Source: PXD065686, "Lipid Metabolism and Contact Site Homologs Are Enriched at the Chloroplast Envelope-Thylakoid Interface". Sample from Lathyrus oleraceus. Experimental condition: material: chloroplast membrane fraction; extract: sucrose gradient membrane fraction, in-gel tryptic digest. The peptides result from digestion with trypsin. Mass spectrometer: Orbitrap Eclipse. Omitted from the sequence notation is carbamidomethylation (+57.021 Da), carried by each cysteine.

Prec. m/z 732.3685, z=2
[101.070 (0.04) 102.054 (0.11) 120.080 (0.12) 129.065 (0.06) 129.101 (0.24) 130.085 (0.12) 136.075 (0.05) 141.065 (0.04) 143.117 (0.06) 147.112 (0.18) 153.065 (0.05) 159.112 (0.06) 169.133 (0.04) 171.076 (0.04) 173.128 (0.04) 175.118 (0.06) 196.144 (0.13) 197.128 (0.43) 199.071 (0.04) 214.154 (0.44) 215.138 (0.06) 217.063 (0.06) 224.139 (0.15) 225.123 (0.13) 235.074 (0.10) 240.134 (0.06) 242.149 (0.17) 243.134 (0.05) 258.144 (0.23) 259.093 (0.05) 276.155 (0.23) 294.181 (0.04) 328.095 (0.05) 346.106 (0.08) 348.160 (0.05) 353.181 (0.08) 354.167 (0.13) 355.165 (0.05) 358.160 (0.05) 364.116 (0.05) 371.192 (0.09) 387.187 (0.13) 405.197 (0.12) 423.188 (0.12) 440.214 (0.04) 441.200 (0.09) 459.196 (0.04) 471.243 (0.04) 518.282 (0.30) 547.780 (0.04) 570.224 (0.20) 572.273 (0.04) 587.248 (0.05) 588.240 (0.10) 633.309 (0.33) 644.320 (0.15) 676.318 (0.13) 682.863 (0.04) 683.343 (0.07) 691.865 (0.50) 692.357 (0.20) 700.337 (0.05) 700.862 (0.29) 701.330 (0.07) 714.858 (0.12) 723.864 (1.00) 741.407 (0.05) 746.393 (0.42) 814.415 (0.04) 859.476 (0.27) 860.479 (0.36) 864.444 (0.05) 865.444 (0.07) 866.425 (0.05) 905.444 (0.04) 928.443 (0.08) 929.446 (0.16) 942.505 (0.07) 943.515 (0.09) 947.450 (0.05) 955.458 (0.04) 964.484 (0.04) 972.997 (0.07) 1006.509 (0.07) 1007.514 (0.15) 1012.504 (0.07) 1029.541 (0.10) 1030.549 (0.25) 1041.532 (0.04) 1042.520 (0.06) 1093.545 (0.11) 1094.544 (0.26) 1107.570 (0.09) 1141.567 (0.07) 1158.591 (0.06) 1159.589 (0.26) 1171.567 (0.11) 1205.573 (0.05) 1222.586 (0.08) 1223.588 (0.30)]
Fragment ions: a1 = 101.070, immonium E = 102.054, y1-H2O = 129.101, y1-NH3 = 130.085, y1 = 147.112, a2 = 214.154, int(LE-CO) = 215.138, int(SM[Oxidation]-H2O) = 217.063, b2-H2O = 224.139, b2-NH3 = 225.123, int(SM[Oxidation]) = 235.074, b2 = 242.149, int(LE) = 243.134, y2-H2O = 258.144, int(EE) = 259.093, y2 = 276.155, int(ESM[Oxidation]-H2O) = 346.106, int(SM[Oxidation]I) = 348.160, b3-H2O = 353.181, b3-NH3 = 354.167, int(DLE) = 358.160, int(ESM[Oxidation]) = 364.116, b3 = 371.192, y3-H2O = 387.187, y3 = 405.197, b4-H2O = 440.214, b4-NH3 = 441.200, int(LDLE) = 471.243, y4 = 518.282, b5-H2O = 587.248, y5 = 633.309, b6-H2O = 700.337, y6 = 746.393, y7 = 859.476, b8-H2O = 928.443, y8 = 1006.509, y9-CH4SO = 1029.541, b9-H2O = 1041.532, b9-NH3 = 1042.520, y9 = 1093.545, y10-CH4SO = 1158.591, y10 = 1222.586
Rank 1: QLESM[Oxidation]ILDLEEK
How sure: firm
Not ruled out: none
Theoretical neutral mass: 1462.7225 Da; Precursor mass error: -0.0 ppm; Backbone bonds with an ion: 10 of 11; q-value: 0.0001; Source protein: Uncharacterized protein (KIW84_074098, A0A9D4VSV0); Position in protein: 1115-1126; Neutral mass: 1462.722 Da; Stretches of unproven order: Q1-L2